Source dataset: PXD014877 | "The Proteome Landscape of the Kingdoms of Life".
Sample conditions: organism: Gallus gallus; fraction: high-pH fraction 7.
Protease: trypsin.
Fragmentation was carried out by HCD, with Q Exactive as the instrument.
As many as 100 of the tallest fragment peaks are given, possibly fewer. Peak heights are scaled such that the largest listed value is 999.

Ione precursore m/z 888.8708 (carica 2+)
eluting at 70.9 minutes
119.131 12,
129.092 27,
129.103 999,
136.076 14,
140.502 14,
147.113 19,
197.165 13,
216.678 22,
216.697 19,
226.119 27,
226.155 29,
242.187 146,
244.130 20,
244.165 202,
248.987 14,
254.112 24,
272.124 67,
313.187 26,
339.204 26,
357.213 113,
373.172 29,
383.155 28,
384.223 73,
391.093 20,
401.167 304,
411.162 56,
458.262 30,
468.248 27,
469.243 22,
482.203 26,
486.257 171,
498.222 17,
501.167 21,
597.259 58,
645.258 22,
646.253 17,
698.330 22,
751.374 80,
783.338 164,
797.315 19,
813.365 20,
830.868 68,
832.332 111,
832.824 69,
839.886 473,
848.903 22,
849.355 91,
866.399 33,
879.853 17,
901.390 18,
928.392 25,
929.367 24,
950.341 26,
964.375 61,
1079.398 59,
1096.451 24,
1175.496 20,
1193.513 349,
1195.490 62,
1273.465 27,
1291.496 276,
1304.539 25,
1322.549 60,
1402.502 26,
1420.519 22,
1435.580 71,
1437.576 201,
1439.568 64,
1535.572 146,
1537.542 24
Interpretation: IKDEPDDDGFYAS[+79.9663]PK
Estimated confidence: very strong, 99%
Other candidates: nothing close
Modified residues: phosphorylation on S13
Chemical formula: C75H110N17O31P
Bonds covered: 12 of 14
Precursor neutral mass: 1775.727 Da
Explained peaks: 129.103 [y1-H2O], 136.076 [immonium Y], 147.113 [y1], 226.155 [y2-H2O], 242.187 [b2], 244.130 [internal KD], 244.165 [y2], 313.187 [y3-H3PO4], 339.204 [b3-H2O], 357.213 [b3], 373.172 [internal KDE], 384.223 [y4-H3PO4], 411.162 [y3], 458.262 [a4], 468.248 [b4-H2O], 482.203 [y4], 486.257 [b4], 597.259 [y11-H3PO4++], 645.258 [y5], 646.253 [y11++], 698.330 [b6], 751.374 [y7-H3PO4], 783.338 [y14-H3PO4++], 813.365 [b7], 832.332 [y14++], 839.886 [precursor-H3PO4++], 849.355 [y7], 866.399 [y8-H3PO4], 879.853 [precursor-H2O++], 928.392 [b8], 964.375 [y8], 1079.398 [y9], 1096.451 [y10-H3PO4], 1193.513 [y11-H3PO4], 1273.465 [y11-H2O], 1291.496 [y11], 1322.549 [y12-H3PO4], 1402.502 [y12-H2O], 1420.519 [y12], 1435.580 [b13-H3PO4], 1437.576 [y13-H3PO4], 1535.572 [y13]